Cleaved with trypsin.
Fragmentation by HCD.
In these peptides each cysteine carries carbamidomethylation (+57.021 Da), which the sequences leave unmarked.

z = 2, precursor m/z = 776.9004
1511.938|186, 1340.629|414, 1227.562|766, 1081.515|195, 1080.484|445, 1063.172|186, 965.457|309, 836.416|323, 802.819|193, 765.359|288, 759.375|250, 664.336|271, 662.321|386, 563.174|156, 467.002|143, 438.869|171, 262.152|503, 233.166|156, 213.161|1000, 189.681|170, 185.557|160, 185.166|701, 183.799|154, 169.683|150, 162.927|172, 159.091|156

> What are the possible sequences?
IVIFDEATSSLDSR
ID confidence: 99%

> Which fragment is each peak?
185.166 [a2+], 213.161 [b2+], 262.152 [y2+], 664.336 [y6+], 836.416 [y8+], 965.457 [y9+], 1080.484 [y10+], 1227.562 [y11+], 1340.629 [y12+]

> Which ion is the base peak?
m/z 213.161: b2+, the first 2 residues (IV), charge 1+.

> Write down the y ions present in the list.
y2, y6, y8, y9, y10, y11 and y12.